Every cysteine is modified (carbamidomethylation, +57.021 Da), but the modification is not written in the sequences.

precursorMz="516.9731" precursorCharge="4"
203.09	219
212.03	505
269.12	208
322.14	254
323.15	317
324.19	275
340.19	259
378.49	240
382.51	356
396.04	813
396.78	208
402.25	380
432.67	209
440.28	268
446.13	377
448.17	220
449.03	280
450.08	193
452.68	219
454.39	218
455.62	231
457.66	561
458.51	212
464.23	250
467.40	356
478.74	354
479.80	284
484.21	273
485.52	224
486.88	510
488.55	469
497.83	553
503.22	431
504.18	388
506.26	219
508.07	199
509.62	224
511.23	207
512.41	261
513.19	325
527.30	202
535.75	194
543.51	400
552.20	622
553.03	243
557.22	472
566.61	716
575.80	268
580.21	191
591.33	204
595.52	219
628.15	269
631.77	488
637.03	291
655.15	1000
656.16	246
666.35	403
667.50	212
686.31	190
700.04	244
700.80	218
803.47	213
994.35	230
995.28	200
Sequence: R(+10.01)NDSGDHSDHMHYYQGK(+8.01)
ID confidence: near certain, 99%
Chemical formula: C72[13C]12H119N23[15N]6O30S
Theoretical neutral mass: 2063.8623 Da
Error: +0.5 ppm
Matched intensity: 38%
From protein: RNA-binding protein 6 (RBM6, P78332)
Residues: 743-759
Protein's organism: Homo sapiens
Order not fixed by the main ion series: R1-D6, H7-S8, G16-K17
Assigned peaks: 655.15 (b6), 396.04 (b3 or y9^3+), 566.61 (b10^2+), 497.83 (b9^2+), 212.03 (y2), 631.77 (b11^2+), 557.22 (y14^3+ or b10-H2O^2+), 503.22 (y4), 666.35 (y5), 402.25 (y6^2+), 467.40 (b12^3+), 440.28 (b8^2+), 512.41 (precursor-H2O^4+), 340.19 (y3), 322.14 (y3-H2O), 656.16 (b6 iso1), 994.35 (b9), 667.50 (y5 iso1)

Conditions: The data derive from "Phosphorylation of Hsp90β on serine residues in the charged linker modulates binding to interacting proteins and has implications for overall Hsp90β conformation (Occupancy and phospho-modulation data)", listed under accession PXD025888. Organism(s): Homo sapiens. Spectrometer: Orbitrap Fusion. MS2 resolution: low (0.5 m/z tolerance).